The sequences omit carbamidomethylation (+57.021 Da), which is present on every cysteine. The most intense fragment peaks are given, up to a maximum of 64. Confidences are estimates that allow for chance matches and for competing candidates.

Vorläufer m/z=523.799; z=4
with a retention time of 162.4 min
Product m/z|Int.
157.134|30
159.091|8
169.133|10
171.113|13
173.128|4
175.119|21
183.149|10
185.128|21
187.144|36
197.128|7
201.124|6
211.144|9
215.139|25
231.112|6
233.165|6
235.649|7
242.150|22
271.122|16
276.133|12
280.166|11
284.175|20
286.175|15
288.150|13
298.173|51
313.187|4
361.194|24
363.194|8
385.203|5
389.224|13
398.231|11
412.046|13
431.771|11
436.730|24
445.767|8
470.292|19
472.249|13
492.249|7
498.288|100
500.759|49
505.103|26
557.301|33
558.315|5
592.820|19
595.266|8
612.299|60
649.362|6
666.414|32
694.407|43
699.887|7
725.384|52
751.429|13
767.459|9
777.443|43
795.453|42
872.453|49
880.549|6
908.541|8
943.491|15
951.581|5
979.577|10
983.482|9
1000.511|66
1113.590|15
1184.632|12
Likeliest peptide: MRPLPVTLALGAFLNHWR 0.99
Monoisotopic mass: 2091.1564 Da; Explained intensity: 90%; Bond coverage: 15 of 17; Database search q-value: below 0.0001; Organism: Mus musculus; Residues whose order the peaks leave open: M1-R2, N15-H16
Annotated peaks: 175.119 -> y1; 361.194 -> y2; 612.299 -> y4; 725.384 -> y5; 363.194 -> y5^2; 872.453 -> y6; 436.730 -> y6^2; 943.491 -> y7; 472.249 -> y7^2; 1000.511 -> y8; 500.759 -> y8^2; 1113.590 -> y9; 557.301 -> y9^2; 1184.632 -> y10; 592.820 -> y10^2; 649.362 -> y11^2; 699.887 -> y12^2; 288.150 -> b2; 385.203 -> b3; 498.288 -> b4; 298.173 -> b5^2; 694.407 -> b6; 795.453 -> b7; 398.231 -> b7^2; 908.541 -> b8; 979.577 -> b9; 983.482 -> y8-17; 492.249 -> y8-17^2; 271.122 -> b2-17; 777.443 -> b7-18; 389.224 -> b7-18^2; 445.767 -> b8-18^2; 470.292 -> a4; 666.414 -> a6; 767.459 -> a7; 880.549 -> a8; 951.581 -> a9; 157.134 -> int. LA-28; 169.133 -> int. PV-28; 171.113 -> int. LG; 173.128 -> int. VT-28; 183.149 -> int. PL-28; 185.128 -> int. LA; 187.144 -> int. TL-28; 197.128 -> int. PV; 201.124 -> int. VT; 211.144 -> int. PL; 215.139 -> int. TL; 242.150 -> int. ALG; 276.133 -> int. GAF; 286.175 -> int. TLA; 313.187 -> int. ALGA; 159.091 -> immonium W

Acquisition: The sample was taken from Mus musculus. Experimental condition: genotype: wild type. The proteins had been digested by trypsin. Instrument used: Q Exactive Plus. Fragmentation used: HCD.